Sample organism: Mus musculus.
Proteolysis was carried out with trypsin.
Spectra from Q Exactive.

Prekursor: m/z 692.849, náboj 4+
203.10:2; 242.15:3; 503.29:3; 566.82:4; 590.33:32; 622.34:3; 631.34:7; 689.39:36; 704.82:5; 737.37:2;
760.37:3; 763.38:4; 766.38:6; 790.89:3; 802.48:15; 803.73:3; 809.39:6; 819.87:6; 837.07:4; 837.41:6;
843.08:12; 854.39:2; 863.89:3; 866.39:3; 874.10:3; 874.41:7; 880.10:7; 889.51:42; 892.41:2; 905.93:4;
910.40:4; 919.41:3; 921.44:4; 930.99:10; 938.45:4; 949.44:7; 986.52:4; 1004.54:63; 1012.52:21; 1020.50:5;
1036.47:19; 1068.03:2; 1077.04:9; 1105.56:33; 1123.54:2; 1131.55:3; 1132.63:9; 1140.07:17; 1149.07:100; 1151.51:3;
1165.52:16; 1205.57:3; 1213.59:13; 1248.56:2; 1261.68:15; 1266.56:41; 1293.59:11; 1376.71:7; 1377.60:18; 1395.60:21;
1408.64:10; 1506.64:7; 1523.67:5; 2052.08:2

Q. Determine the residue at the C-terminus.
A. Arginine [R].

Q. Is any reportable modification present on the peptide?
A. No.

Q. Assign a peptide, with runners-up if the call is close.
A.
  LQTESGEYSRQLDEKDSLVSQLSR, probability 99%

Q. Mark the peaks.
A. 242.15 [b2]; 503.29 [y4]; 566.82 [y10^2+]; 590.33 [y5]; 622.34 [y11-18^2+]; 631.34 [y11^2+]; 689.39 [y6]; 737.37 [y19^3+]; 766.38 [y20^3+]; 802.48 [y7]; 809.39 [y21^3+]; 843.08 [y22^3+]; 874.41 [b15-17^2+]; 889.51 [y8]; 930.99 [y16^2+]; 986.52 [y9-18]; 1004.54 [y9]; 1012.52 [y17^2+]; 1068.03 [y18-18^2+]; 1077.04 [y18^2+]; 1105.56 [y19^2+]; 1132.63 [y10]; 1140.07 [y20-18^2+]; 1149.07 [y20^2+]; 1213.59 [y21^2+]; 1261.68 [y11]; 1376.71 [y12]

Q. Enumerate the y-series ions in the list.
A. y4, y5, y6, y7, y8, y9, y10, y11, y12, y16, y17, y18, y19, y20, y21 and y22.

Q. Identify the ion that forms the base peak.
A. m/z 1149.07 = y20^2+; the last 20 residues (SGEYSRQLDEKDSLVSQLSR), charge 2+.

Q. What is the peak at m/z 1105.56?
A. It is y19^2+ at m/z 1105.56: the last 19 residues (GEYSRQLDEKDSLVSQLSR), charge 2+.

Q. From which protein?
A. Myosin-1 (Myh1, Q5SX40), residues 1287 to 1310.